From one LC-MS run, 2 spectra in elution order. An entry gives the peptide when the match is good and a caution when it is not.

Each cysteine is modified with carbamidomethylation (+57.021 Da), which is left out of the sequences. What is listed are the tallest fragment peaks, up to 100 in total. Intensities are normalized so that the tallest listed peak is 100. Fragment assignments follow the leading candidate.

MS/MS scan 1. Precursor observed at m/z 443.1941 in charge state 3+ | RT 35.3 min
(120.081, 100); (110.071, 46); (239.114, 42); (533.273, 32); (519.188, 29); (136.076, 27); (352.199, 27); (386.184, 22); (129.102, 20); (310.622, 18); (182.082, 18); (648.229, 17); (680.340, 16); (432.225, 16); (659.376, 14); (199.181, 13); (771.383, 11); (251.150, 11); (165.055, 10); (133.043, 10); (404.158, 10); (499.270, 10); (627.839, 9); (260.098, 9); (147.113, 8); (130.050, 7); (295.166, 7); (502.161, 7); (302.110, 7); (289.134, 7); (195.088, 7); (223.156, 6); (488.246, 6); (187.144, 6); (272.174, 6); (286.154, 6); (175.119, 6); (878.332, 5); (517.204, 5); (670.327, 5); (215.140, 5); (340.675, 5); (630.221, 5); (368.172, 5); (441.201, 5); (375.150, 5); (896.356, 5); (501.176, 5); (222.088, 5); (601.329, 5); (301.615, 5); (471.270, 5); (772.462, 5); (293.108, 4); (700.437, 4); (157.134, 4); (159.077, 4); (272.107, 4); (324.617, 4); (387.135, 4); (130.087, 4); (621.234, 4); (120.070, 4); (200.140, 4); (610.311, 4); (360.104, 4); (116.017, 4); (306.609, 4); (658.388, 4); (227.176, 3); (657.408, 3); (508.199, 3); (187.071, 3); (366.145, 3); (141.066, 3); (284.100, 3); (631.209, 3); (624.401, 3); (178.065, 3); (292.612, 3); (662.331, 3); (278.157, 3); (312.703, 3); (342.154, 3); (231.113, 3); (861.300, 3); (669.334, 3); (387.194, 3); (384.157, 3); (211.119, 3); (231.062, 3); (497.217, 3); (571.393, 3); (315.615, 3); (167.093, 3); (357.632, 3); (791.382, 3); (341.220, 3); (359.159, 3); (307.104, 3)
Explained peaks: none
Top candidate: unassigned

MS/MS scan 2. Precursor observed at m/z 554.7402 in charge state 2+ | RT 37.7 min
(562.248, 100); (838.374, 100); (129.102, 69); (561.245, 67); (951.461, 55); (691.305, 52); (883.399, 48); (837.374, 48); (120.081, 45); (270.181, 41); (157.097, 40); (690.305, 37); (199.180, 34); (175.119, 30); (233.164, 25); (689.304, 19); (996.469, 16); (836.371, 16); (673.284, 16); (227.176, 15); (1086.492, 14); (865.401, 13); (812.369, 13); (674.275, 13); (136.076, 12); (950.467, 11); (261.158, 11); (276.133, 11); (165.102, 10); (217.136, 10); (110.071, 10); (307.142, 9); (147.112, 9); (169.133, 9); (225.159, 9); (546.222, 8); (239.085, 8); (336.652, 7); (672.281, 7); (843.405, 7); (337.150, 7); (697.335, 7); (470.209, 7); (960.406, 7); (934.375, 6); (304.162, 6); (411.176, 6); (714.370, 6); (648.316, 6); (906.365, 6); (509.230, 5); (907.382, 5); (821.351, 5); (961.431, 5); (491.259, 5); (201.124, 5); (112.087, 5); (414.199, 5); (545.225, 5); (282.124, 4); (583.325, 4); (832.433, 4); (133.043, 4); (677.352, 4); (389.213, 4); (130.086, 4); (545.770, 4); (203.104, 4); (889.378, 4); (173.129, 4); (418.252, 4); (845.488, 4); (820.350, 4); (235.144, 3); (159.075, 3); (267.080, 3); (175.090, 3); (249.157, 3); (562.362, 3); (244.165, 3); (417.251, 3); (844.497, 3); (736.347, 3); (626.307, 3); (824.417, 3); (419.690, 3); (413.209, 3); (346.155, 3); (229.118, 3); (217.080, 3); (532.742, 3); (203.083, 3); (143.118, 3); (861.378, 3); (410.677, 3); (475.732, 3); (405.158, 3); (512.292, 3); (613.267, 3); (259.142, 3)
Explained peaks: none
Top candidate: unknown

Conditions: The analysed material came from Mus musculus. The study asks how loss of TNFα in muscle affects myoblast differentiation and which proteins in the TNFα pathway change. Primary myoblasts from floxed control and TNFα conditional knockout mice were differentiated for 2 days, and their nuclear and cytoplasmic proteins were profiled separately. The digest was prepared with trypsin. The peptide ions were fragmented by HCD; the mass spectrometer was Orbitrap Exploris 480.